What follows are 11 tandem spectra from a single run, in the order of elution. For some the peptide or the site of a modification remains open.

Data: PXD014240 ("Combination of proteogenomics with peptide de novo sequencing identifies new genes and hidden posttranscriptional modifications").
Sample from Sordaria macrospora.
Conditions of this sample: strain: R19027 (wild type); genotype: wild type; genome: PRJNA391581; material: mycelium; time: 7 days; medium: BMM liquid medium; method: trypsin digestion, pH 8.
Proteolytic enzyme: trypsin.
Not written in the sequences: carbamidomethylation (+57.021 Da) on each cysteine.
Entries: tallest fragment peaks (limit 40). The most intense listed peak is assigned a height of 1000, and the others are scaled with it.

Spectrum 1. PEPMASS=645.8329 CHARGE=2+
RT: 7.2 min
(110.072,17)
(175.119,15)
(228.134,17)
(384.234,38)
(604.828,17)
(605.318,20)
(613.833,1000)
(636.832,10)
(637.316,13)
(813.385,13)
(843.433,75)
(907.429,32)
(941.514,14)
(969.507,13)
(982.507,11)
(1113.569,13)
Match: VQRPSLSSNM[+15.9949]R [90%]
Error: +0.2 ppm; Neutral mass: 1289.651 Da
Annotated peaks: y1 (175.119) | b2 (228.134) | b3 (384.234) | parent-CH4SO++ (613.833) | parent-H2O++ (636.832) | parent-NH3++ (637.316) | y8-CH4SO (843.433) | y8 (907.429) | a9 (941.514) | b9 (969.507)

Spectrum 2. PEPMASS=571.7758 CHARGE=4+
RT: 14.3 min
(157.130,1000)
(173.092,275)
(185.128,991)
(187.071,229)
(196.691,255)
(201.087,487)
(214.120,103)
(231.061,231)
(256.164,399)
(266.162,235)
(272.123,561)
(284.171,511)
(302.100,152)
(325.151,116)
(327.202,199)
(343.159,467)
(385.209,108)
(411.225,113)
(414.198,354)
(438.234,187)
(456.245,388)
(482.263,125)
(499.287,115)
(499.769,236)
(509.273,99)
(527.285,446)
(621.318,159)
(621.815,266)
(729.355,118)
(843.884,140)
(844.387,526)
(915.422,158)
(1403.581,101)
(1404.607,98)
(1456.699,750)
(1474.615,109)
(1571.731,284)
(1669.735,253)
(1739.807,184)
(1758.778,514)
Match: LAAAEAADDSQQDSRETQLHK [99%]
Error: +0.6 ppm; Neutral mass: 2283.074 Da
Annotated peaks: internal AE-CO (173.092) | b2 (185.128) | internal AD (187.071) | internal AE (201.087) | internal AAA (214.120) | internal DD (231.061) | b3 (256.164) | y2-H2O (266.162) | internal AAE (272.123) | y2 (284.171) | internal ADD (302.100) | b4 (327.202) | internal AAAE (343.159) | b5-H2O (438.234) | b5 (456.245) | a6 (499.287) | y8++ (499.769) | b6-H2O (509.273) | b6 (527.285) | y10++ (621.318) | y14++ (843.884) | b10 (915.422) | y12 (1456.699) | y13 (1571.731) | y14-NH3 (1669.735) | y15-H2O (1739.807)

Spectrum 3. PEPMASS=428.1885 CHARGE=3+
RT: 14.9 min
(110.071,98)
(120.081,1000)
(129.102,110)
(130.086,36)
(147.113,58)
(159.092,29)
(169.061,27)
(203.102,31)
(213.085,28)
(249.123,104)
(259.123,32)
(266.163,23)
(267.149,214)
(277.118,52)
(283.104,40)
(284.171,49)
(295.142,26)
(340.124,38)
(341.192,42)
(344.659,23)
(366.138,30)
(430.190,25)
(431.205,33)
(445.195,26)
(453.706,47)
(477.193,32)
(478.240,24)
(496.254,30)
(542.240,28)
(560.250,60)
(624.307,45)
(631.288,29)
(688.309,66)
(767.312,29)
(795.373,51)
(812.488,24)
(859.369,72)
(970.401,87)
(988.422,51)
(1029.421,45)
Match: FFEGNGAEM[+15.9949]HK [99%]
Error: -0.9 ppm; Neutral mass: 1281.544 Da
Annotated peaks: Imm-H (110.071) | Imm-F (120.081) | y1-H2O (129.102) | y1-NH3 (130.086) | y1 (147.113) | internal FE-CO (249.123) | y2-H2O (266.163) | a2 (267.149) | internal FE (277.118) | y2 (284.171) | b2 (295.142) | y6++ (344.659) | y8++ (430.190) | y3 (431.205) | y4-CH4SO (496.254) | y4-H2O (542.240) | y4 (560.250) | y6-CH4SO (624.307) | y5 (631.288) | y6 (688.309) | y8-CH4SO (795.373) | y8 (859.369) | y9-H2O (970.401) | y9 (988.422)

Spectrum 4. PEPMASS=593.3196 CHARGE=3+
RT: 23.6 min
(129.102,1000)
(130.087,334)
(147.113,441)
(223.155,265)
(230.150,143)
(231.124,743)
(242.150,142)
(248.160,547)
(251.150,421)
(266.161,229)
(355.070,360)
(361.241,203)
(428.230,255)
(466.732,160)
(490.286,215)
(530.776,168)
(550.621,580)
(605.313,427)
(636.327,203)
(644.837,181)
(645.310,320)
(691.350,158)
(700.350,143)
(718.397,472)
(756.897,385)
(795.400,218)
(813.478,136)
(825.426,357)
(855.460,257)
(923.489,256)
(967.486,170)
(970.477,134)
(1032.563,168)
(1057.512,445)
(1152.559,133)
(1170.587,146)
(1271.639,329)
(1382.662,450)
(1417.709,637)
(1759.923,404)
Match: KHLQTLSDHIDEITK [99%]
Error: -0.0 ppm; Neutral mass: 1776.937 Da
Annotated peaks: y1-H2O (129.102) | y1-NH3 (130.087) | y1 (147.113) | internal HL-CO (223.155) | y2-H2O (230.150) | internal LQ (242.150) | y2 (248.160) | internal HL (251.150) | b2 (266.161) | y3 (361.241) | y7++ (428.230) | y4 (490.286) | b9++ (530.776) | y14+++ (550.621) | y5 (605.313) | y11++ (636.327) | b11++ (644.837) | y12-H2O++ (691.350) | y12++ (700.350) | y6 (718.397) | y13++ (756.897) | y14++ (825.426) | y7 (855.460) | b8 (923.489) | y8 (970.477) | y9 (1057.512) | y10 (1170.587) | y11 (1271.639) | y12-NH3 (1382.662) | b12 (1417.709)

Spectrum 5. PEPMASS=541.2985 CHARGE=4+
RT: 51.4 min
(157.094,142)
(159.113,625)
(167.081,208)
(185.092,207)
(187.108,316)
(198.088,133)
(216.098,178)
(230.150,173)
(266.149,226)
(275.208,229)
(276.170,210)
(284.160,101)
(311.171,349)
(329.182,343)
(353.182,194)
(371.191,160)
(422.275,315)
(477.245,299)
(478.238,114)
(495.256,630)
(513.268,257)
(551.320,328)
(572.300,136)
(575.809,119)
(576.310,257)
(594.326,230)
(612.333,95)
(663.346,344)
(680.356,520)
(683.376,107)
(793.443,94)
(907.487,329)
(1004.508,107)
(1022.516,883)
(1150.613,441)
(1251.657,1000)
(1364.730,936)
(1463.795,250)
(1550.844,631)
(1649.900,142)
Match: QSLPSVSVLTKDNIEEFKK [99%]
Error: +0.9 ppm; Neutral mass: 2161.165 Da
Annotated peaks: internal SV-CO (159.113) | internal PS-H2O (167.081) | internal PS (185.092) | internal SV (187.108) | b2-H2O (198.088) | b2 (216.098) | internal TK (230.150) | internal PSV-H2O (266.149) | y2 (275.208) | internal FK (276.170) | internal PSV (284.160) | b3-H2O (311.171) | b3 (329.182) | internal PSVS (371.191) | y3 (422.275) | b5-H2O (495.256) | b5 (513.268) | y4 (551.320) | y9++ (575.809) | b6-H2O (594.326) | b6 (612.333) | y5 (680.356) | y6 (793.443) | y7 (907.487) | y8-H2O (1004.508) | y8 (1022.516) | y9 (1150.613) | y10 (1251.657) | y11 (1364.730) | y12 (1463.795) | y13 (1550.844) | y14 (1649.900)

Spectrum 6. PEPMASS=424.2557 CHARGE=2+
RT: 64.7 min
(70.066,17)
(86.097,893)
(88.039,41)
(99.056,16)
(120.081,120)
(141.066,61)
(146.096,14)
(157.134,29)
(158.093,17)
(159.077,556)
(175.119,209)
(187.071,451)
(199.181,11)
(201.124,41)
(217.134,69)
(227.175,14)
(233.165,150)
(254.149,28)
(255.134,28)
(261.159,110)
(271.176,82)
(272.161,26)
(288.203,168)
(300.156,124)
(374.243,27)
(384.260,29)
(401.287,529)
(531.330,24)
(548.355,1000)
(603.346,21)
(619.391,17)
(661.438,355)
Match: DALFLIR [99%]
Error: +0.6 ppm; Neutral mass: 846.497 Da
Annotated peaks: Imm-L/I (86.097) | a1 (88.039) | Imm-F (120.081) | y1-NH3 (158.093) | a2 (159.077) | y1 (175.119) | b2 (187.071) | internal LI-CO (199.181) | internal LI (227.175) | internal LF-CO (233.165) | internal LF (261.159) | y2-NH3 (271.176) | a3 (272.161) | y2 (288.203) | b3 (300.156) | internal LFL (374.243) | y3-NH3 (384.260) | y3 (401.287) | y4-NH3 (531.330) | y4 (548.355) | y5 (661.438)

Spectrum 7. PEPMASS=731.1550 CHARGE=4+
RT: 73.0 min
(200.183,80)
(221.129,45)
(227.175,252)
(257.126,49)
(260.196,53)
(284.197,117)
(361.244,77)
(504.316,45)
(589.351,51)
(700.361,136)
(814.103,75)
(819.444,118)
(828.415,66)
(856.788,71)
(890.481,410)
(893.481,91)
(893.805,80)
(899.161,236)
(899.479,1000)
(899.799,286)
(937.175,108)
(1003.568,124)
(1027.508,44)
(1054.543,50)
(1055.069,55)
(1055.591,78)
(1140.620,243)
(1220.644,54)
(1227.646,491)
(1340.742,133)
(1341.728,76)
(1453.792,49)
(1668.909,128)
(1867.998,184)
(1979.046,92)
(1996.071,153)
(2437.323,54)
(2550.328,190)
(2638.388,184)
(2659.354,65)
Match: IIGAQSDKIQAQSQIISHLATEVETLK [99%]
Error: +1.3 ppm; Neutral mass: 2920.591 Da
Annotated peaks: b2 (227.175) | internal GAQ (257.126) | y2 (260.196) | b3 (284.197) | y3 (361.244) | y5 (589.351) | y7 (819.444) | y8 (890.481) | y25+++ (899.161) | y9 (1003.568) | y19++ (1055.069) | y10 (1140.620) | y11 (1227.646) | y15 (1668.909) | y17 (1867.998) | y18-NH3 (1979.046) | y18 (1996.071) | y23-NH3 (2550.328) | y24 (2638.388)

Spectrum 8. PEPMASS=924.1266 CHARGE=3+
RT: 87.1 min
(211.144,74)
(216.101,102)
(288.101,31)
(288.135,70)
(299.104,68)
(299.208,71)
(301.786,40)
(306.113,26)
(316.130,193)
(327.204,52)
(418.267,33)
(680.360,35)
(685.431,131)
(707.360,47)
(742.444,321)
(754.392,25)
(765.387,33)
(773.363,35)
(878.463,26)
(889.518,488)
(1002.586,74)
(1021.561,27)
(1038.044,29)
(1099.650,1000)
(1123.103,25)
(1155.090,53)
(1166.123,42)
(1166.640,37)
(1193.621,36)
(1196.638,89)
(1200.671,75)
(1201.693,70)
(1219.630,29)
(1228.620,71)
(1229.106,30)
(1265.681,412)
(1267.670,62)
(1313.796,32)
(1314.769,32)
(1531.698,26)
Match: WEFSM[+15.9949]TTEDGKELTPIFGPGLTGLK [90%]
Error: +0.3 ppm; Neutral mass: 2769.358 Da
Annotated peaks: internal PI (211.144) | a2 (288.135) | y3-H2O (299.208) | b2 (316.130) | y4 (418.267) | y7 (685.431) | y8 (742.444) | y9 (889.518) | y10 (1002.586) | y11 (1099.650) | y23-NH3++ (1219.630) | y13 (1313.796)

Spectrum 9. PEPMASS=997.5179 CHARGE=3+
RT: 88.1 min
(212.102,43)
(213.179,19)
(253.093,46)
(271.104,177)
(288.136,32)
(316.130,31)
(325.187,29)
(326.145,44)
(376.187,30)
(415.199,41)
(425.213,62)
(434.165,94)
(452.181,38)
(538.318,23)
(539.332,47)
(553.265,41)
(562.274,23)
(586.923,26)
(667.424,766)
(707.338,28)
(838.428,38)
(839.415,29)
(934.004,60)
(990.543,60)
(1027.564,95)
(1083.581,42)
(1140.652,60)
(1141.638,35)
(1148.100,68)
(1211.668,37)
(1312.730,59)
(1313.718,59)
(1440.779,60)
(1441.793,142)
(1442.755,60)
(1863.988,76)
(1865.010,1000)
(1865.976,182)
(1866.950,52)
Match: NSSYFVEWIPNNVQTALCSIPPRGLK [90%]
Error: +6.6 ppm; Neutral mass: 2989.532 Da
Annotated peaks: internal PN (212.102) | b3-H2O (271.104) | internal EW-CO (288.136) | internal EW (316.130) | internal IPN (325.187) | internal PNN (326.145) | internal FVE (376.187) | internal VEW (415.199) | internal PNNV (425.213) | b4-H2O (434.165) | b4 (452.181) | y6 (667.424) | y9 (1027.564) | y10 (1140.652) | y12 (1312.730) | y13 (1440.779) | y17 (1865.010)

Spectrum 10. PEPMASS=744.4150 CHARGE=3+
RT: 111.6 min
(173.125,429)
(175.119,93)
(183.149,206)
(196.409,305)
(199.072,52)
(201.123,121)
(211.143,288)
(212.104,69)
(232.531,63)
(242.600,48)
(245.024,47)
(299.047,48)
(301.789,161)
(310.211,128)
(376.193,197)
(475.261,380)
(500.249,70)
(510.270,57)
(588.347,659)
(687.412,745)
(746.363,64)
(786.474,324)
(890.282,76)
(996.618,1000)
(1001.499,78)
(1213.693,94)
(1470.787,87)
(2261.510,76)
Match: TVSTFLLDAASEPLVVLVSNR [90%]
Error: +1.0 ppm; Neutral mass: 2230.223 Da
Annotated peaks: y1 (175.119) | internal PL-CO (183.149) | b2 (201.123) | internal PL (211.143) | internal PLV (310.211) | y3 (376.193) | y4 (475.261) | y5 (588.347) | y6 (687.412) | y7 (786.474) | y9 (996.618)

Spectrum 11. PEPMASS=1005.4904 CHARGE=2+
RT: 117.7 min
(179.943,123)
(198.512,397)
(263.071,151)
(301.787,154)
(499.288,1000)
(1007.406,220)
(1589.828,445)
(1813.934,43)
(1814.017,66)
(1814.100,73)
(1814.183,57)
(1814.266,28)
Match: DM[+15.9949]GTPWTDLFAFLPPASK [60%]
Neutral mass: 2008.966 Da
Annotated peaks: b2 (263.071) | y5 (499.288) | y14 (1589.828)